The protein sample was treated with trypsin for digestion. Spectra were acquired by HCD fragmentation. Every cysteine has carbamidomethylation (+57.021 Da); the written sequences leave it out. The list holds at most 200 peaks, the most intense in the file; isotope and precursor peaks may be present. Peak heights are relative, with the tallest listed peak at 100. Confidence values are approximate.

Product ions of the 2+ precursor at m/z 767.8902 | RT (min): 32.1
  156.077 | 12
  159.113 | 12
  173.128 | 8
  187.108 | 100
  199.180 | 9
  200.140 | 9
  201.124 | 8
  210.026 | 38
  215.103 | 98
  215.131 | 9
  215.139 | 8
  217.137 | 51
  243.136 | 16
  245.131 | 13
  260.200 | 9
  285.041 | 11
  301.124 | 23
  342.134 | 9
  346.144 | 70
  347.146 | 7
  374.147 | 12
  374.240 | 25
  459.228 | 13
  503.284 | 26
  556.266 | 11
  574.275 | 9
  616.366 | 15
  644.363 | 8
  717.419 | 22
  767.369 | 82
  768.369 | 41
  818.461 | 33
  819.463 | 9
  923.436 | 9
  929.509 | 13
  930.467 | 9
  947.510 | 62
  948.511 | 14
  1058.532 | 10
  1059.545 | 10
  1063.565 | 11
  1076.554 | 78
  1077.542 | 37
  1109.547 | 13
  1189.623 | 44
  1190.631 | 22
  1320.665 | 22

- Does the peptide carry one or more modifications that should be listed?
  Nope.

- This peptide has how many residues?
  Number of residues: 13.

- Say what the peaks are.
  260.200: y(2), 374.240: y(3), 503.284: y(4), 616.366: y(5), 717.419: y(6), 818.461: y(7), 947.510: y(8), 1076.554: y(9), 1189.623: y(10), 1320.665: y(11), 215.103: b(2), 346.144: b(3), 459.228: b(4), 929.509: y(8)-H2O, 930.467: y(8)-NH3, 1058.532: y(9)-H2O, 187.108: a(2), 215.139: internal TL, 217.137: internal ML-CO, 243.136: internal LE, 245.131: internal ML, 347.146: b(3) 13C, 819.463: y(7) 13C, 948.511: y(8) 13C, 1059.545: y(9)-H2O 13C, 1190.631: y(10) 13C

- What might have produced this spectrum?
  DVMLEETTLENIK - almost certain

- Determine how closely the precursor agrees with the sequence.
  The calculated value is m/z 767.8871, and the resulting error is +4.1 ppm.

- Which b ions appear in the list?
  b2, b3 and b4.

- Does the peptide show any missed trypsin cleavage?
  None were missed.